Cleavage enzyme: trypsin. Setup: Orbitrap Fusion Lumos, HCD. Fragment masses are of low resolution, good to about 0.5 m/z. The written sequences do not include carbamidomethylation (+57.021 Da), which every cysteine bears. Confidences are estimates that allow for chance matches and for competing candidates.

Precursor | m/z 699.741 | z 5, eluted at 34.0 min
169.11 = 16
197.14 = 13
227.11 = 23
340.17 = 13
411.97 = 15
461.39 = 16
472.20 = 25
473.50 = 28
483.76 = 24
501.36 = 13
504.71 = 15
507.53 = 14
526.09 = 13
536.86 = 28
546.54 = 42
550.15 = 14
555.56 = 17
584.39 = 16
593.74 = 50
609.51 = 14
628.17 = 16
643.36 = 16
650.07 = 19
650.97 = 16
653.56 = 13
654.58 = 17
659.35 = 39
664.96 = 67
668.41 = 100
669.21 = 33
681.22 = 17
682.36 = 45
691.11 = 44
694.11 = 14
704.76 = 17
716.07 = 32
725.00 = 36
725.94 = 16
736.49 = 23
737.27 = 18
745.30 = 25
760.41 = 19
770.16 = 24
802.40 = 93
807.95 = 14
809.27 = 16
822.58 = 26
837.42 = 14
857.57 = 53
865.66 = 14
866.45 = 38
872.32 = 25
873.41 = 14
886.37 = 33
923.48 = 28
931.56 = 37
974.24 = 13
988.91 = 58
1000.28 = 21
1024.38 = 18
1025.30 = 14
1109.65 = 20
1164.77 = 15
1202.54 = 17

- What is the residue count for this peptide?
  Its length is 33 residues.

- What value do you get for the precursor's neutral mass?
  Taking the proton mass 1.00728 off the m/z and then multiplying by 5 gives 3493.669 Da.

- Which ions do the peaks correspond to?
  [(483.76, "y8++"), (609.51, "y10++ +HN"), (745.30, "y13++ +QGS"), (931.56, "y16++ +MQL"), (988.91, "y17++ +N"), (1000.28, "y27+++"), (584.39, "b7"), (822.58, "b9 +HT"), (411.97, "b9++"), (461.39, "b10++ +V"), (504.71, "b11++ +S"), (1109.65, "b12 +T"), (555.56, "b12++"), (668.41, "b14++ +PE"), (725.00, "b15++ +L"), (760.41, "b16++ +A"), (1024.38, "y18++ or b30-H2O+++")]

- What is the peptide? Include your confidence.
  PGASAISHTVSTPELANMQLQGSHNYSTAHM(ox)LK
Confidence: 98%